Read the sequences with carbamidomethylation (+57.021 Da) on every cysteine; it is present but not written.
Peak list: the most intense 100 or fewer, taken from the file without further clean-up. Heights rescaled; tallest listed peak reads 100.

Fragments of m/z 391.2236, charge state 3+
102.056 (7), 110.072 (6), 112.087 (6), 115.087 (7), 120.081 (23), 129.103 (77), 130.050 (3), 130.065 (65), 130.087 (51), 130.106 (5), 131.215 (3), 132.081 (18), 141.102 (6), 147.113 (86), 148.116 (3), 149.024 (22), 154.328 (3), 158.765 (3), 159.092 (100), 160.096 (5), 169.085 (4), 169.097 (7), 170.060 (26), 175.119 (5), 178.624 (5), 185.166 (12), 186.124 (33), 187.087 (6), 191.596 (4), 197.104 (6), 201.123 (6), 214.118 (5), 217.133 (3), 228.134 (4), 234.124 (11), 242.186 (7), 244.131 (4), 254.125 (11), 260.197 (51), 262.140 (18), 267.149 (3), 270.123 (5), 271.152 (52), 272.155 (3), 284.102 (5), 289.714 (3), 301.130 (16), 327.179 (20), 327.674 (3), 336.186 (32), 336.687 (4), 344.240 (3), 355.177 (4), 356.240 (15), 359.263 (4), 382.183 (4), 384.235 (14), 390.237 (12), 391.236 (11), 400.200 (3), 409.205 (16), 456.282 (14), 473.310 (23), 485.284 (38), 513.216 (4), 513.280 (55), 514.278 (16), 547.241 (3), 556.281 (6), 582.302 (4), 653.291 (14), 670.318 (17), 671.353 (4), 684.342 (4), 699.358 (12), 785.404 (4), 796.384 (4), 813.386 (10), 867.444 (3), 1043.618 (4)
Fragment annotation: y1 +K = 147.11; y2 +L = 260.20; y3 +V = 359.26; y4 +N = 473.31; b3 +GGR = 271.15; b4 +L = 384.24; b5 +E = 513.28; b6 +W = 699.36; y1-H2O = 129.10; y1-NH3 = 130.09; y2-H2O = 242.19; y4-NH3 = 456.28; b3-NH3 = 254.13; b7-NH3 = 796.38; a4 = 356.24; a5 = 485.28; int(NV-CO) = 186.12; int(NV) = 214.12; int(WN) = 301.13; int(WNV) = 400.20; imm. E = 102.06; imm. R-NH3 = 112.09; imm. W = 159.09; y1 M+1 = 148.12; imm. W M+1 = 160.10; b3 M+1 = 272.16
Assignment: GGRLEWNVLK
Posterior probability: 0.99
Mods: none
Molecular formula: C53H86N16O14
Monoisotopic mass: 1170.6509 Da
Organism: Neurospora crassa
Observed mass: 1170.649 Da
Residues whose order the peaks leave open: G1-R3

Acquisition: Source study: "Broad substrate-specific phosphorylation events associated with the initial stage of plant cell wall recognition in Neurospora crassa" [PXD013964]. The sample originates from Neurospora crassa. Recorded for this sample: strain: FGSC 2489; genotype: wild type; medium: Vogel's salts, pre-grown on 2% sucrose; treatment: D-galacturonic acid + L-rhamnose; dose: 1 mM each; time: 2 minute. Proteins were digested with trypsin. For these measurements the instrument was Q Exactive.